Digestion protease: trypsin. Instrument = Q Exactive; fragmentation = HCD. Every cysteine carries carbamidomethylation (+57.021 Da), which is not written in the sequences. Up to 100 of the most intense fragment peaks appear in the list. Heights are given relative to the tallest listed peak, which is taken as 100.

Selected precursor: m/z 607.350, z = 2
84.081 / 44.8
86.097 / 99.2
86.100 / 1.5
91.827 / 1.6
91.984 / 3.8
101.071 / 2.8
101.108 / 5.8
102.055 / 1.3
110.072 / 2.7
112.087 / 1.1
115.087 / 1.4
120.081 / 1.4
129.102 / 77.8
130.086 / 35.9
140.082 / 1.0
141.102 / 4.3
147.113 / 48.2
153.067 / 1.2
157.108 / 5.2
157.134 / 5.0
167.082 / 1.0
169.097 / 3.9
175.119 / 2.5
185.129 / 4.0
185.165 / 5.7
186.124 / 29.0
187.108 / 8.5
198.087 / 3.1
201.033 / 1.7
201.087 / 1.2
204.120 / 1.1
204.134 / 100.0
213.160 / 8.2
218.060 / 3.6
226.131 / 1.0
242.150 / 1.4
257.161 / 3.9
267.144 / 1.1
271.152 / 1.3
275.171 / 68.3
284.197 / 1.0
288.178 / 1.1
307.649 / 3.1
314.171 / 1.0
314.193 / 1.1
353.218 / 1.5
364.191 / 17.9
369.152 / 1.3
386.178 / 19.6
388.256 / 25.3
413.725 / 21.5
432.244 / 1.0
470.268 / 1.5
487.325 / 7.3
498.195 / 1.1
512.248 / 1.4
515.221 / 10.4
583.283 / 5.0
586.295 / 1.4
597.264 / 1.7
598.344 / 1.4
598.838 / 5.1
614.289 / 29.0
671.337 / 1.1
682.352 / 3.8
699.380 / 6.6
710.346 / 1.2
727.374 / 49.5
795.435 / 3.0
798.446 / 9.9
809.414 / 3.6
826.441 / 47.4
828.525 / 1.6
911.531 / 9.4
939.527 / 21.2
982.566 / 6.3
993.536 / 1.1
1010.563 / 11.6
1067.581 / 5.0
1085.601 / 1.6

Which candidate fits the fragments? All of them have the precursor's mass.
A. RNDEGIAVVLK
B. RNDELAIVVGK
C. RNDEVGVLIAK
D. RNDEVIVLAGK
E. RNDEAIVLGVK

D, namely RNDEVIVLAGK.

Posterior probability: 99%
Interpreted peaks:
- 84.081: imm(K-NH3)
- 86.097: imm(L/I)
- 101.108: imm(K)
- 102.055: imm(E)
- 112.087: imm(R-NH3)
- 129.102: y1-H2O
- 130.086: y1-NH3
- 147.113: y1
- 157.134: int. LA-CO
- 185.129: int. LA
- 185.165: int. VI-CO
- 186.124: y2-H2O
- 187.108: y2-NH3
- 204.134: y2
- 213.160: int. VI
- 242.150: int. LAG
- 257.161: y3-H2O
- 271.152: b2
- 275.171: y3
- 284.197: int. VLA
- 307.649: b5^2
- 364.191: b6^2
- 369.152: b3-NH3
- 386.178: b3
- 388.256: y4
- 413.725: b7^2
- 470.268: b8^2
- 487.325: y5
- 498.195: b4-NH3
- 515.221: b4
- 586.295: a5
- 597.264: b5-NH3
- 598.344: precursor-H2O^2
- 598.838: precursor-NH3^2
- 614.289: b5
- 699.380: a6
- 710.346: b6-NH3
- 727.374: b6
- 798.446: a7
- 809.414: b7-NH3
- 826.441: b7
- 828.525: y8
- 911.531: a8
- 939.527: b8
- 982.566: a9
- 993.536: b9-NH3
- 1010.563: b9
- 1067.581: b10
Probably co-isolated: GCAELVASSYR, 2+, precursor 606.79. Ions: y1 175.119, b2 218.060, y4 512.248, y5 583.283, y6 682.352, y7 795.435